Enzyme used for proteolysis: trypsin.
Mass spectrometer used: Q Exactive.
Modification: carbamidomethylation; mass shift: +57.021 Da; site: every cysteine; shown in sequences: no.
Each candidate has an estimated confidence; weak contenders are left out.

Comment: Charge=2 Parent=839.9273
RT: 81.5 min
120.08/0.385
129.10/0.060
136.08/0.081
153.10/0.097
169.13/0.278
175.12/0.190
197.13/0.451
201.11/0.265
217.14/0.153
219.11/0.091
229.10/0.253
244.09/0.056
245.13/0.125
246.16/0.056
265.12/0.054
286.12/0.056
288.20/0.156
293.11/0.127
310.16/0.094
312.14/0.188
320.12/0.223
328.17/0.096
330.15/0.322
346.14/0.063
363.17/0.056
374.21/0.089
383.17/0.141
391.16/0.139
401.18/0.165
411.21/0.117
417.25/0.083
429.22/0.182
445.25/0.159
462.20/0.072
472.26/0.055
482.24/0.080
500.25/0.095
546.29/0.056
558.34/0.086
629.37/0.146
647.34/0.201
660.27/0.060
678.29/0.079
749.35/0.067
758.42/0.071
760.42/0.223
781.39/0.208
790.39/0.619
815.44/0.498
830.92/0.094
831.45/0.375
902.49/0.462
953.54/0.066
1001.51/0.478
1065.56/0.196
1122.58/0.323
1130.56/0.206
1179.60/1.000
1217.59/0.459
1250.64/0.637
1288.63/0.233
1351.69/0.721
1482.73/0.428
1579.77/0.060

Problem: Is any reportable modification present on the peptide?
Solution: No modification to report.

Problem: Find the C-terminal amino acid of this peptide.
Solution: R (arginine).

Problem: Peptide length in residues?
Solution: Its length is 16 residues.

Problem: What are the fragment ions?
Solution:
136.08,imm. Y
169.13,a2
175.12,y1
197.13,b2
201.11,PM-CO internal
229.10,PM internal
288.20,y2
310.16,b3-H2O
312.14,PMT-H2O internal
328.17,b3
330.15,PMT internal
363.17,GYAA internal
411.21,b4-H2O
417.25,y3
429.22,b4
472.26,a5
482.24,b5-H2O
500.25,b5
546.29,y4
647.34,y5
760.42,y6
781.39,y15-H2O++
790.39,y15++
830.92,parent-H2O++
831.45,y7
902.49,y8
1065.56,y9
1122.58,y10
1179.60,y11
1250.64,y12
1351.69,y13
1482.73,y14
1579.77,y15

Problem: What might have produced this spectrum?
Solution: VPMTAGGYAALTEELR
ID confidence: 99%